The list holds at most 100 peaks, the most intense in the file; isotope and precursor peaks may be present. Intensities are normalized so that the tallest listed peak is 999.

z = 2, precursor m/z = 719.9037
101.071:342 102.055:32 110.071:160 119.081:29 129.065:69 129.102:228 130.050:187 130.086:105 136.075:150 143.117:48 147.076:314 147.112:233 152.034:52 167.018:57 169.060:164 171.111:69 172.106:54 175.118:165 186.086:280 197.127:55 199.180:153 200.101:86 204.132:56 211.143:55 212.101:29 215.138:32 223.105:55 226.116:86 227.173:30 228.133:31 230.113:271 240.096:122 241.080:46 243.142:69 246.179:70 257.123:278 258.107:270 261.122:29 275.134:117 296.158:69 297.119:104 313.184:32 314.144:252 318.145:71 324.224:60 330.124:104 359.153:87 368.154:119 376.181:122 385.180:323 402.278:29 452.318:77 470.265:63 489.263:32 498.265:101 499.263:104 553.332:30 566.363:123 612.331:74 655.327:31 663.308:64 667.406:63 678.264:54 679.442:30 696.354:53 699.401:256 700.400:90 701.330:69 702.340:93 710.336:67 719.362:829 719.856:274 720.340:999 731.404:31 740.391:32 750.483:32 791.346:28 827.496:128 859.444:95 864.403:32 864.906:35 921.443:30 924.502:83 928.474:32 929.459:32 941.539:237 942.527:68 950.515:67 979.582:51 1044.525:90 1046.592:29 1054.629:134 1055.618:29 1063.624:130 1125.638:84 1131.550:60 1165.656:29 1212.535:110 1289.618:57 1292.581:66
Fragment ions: 101.07 is imm(Q) | 129.07 is y1-H2O | 130.05 is y1-NH3 | 147.08 is y1 | 169.06 is b2-NH3 | 186.09 is b2 | 257.12 is y2-H2O | 258.11 is y2-NH3 | 275.13 is y2 | 297.12 is b3-NH3 | 313.18 is int QAI | 314.14 is b3 | 324.22 is int PLL | 359.15 is y3-NH3 | 368.15 is b4-NH3 | 376.18 is y3 | 385.18 is b4 | 452.32 is int KPLL | 489.26 is y4 | 498.27 is b5 | 553.33 is int PLLTQ | 699.40 is y6 | 700.40 is y6+i | 827.50 is y7 | 924.50 is y8-NH3 | 941.54 is y8 | 1046.59 is b10-NH3 | 1054.63 is y9 | 1063.62 is b10
Plausible peptides: {"GQQAINKPLLTQQ": "very high"}
Mass error: -0.8 ppm; Intensity explained: 39%; Bonds covered: 10 of 12; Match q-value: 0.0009; From protein: MoxR-related protein (VC_A0175, Q9KMZ1); Species: Vibrio cholerae

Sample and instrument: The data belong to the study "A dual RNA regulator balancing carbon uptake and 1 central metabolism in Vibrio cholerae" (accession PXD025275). The sample was obtained from Vibrio cholerae O1 biovar El Tor str. N16961. Co-immunoprecipitation proteomics to identify proteins binding the small protein VcdP in Vibrio cholerae. Wild-type cells carrying an empty vector control or a SPA-tagged VcdP over-expression plasmid were pulled down with anti-FLAG antibody, in three replicates each. Experimental condition: material: cell lysate immunoprecipitate; genotype: wild type with SPA-tagged vcdP over-expression plasmid; treatment: anti-FLAG pull-down; medium: LB; time: mid-log phase. enzyme=trypsin. Acquisition: HCD on Q Exactive Plus.